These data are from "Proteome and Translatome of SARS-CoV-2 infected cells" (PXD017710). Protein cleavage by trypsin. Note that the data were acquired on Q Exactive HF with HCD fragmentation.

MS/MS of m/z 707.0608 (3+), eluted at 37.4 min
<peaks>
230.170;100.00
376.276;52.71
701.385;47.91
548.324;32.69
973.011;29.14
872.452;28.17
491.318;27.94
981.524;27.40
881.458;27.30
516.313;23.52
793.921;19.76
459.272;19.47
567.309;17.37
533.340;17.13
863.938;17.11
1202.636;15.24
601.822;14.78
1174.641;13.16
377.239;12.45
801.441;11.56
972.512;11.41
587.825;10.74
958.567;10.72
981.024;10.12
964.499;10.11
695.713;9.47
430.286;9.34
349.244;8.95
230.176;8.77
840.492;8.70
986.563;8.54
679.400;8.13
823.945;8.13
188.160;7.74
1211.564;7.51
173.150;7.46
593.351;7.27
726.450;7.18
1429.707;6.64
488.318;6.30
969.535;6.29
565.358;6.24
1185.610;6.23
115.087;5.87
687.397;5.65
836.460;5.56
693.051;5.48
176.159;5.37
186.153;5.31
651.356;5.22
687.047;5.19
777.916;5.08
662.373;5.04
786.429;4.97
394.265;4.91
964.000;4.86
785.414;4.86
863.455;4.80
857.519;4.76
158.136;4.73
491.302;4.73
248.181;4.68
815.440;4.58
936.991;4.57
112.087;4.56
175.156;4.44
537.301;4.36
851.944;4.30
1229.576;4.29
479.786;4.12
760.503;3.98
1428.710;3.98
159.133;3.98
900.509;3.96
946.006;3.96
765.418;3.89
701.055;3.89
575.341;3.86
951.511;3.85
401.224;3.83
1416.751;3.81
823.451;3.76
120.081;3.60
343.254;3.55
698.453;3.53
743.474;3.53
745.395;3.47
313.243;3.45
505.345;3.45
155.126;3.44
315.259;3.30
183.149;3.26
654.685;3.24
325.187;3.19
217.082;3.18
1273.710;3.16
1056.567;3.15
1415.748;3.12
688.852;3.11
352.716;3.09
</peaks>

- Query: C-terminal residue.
  Lysine, written K.

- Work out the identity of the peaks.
  y1 376.276
y2 491.302
y3 548.324
y4++ 352.716
y6++ 459.272
y8++ 567.309
y10++ 688.852
y11++ 745.395
y12++ 793.921
b1 377.239
b2 533.340
b4 743.474
b5 857.519
b6 986.563
b7++ 537.301
b8 1202.636
b8++ 601.822
b9++ 651.356
b10 1415.748
b11++ 786.429
b13++ 872.452
y4-NH3 687.397
y5-NH3 801.441
y5-NH3++ 401.224
y6-NH3 900.509
y12-NH3++ 785.414
b2-NH3 516.313
b4-NH3 726.450
b5-NH3 840.492
b6-NH3 969.535
b7-NH3 1056.567
b8-NH3 1185.610
b11-NH3++ 777.916
b13-H2O++ 863.455
b13-NH3++ 863.938
a1 349.244
a2 505.345
a6 958.567
a8 1174.641
p-H2O+++ 701.055
p-NH3+++ 701.385
internal ES 217.082
internal PLN 325.187
immonium R-NH3 112.087
immonium F 120.081
whole tag 230.170
b10 iso1 1416.751

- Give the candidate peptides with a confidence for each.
  (tmt)-FRPLNESEVNRGDK(tmt)
Assignment confidence: 99%